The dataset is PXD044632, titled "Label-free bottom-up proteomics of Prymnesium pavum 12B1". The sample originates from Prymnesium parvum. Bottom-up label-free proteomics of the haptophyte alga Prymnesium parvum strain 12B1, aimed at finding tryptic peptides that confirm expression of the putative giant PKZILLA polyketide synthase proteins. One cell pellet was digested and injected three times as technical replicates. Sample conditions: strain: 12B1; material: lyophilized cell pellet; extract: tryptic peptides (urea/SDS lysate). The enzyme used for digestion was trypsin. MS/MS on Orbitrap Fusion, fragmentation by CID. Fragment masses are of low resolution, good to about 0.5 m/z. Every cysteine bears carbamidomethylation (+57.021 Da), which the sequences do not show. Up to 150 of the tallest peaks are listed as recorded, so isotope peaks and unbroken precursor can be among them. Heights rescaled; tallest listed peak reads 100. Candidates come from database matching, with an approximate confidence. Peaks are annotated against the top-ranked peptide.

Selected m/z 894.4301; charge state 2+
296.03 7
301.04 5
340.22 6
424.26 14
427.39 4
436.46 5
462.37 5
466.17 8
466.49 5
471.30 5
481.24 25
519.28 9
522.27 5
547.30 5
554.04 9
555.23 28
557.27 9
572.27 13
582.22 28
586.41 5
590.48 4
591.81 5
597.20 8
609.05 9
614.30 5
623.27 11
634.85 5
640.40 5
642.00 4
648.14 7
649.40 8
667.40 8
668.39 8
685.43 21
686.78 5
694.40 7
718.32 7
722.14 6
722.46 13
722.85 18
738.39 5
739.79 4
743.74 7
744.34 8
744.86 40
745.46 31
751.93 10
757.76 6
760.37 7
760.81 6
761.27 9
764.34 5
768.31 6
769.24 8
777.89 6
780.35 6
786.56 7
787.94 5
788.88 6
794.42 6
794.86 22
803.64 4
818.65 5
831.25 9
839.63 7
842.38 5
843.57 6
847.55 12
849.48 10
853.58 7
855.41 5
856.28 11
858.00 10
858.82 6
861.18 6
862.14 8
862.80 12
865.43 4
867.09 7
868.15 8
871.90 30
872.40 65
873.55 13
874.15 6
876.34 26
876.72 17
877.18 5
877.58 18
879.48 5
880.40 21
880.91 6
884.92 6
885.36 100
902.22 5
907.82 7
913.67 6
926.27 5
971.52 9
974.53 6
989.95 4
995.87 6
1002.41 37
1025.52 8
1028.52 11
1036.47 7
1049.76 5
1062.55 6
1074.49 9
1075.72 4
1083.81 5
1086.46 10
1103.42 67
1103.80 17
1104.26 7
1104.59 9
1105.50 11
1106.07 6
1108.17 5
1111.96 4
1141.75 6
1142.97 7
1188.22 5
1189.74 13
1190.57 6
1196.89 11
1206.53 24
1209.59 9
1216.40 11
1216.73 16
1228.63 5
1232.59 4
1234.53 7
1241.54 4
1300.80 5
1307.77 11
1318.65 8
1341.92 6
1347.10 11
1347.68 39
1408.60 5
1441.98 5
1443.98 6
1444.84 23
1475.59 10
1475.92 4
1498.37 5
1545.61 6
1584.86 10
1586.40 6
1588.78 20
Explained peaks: 481.24 y4, 582.22 y5, 745.46 y6, 1002.41 y8, 1103.42 y9, 1216.73 y10, 609.05 y10^2+, 1347.68 y11, 1475.59 y12, 1588.78 y13, 794.86 y13^2+, 572.27 b5, 685.43 b6, 1206.53 b10, 1307.77 b11, 1584.86 b13, 855.41 y7-H2O, 1086.46 y9-NH3, 424.26 b4-NH3, 555.23 b5-NH3, 667.40 b6-H2O, 768.31 b7-H2O, 1025.52 b9-H2O, 885.36 precursor-H2O^2+
Putative peptide: QAIQMLTEQYTYNGK [high]
Modified residues: none
Molecular formula: C78H122N20O26S
Share of listed intensity explained: 35%
Bond coverage: 10 of 14
Stretches of unproven order: Q1-A2, E8-Q9, Y12-N13, G14-K15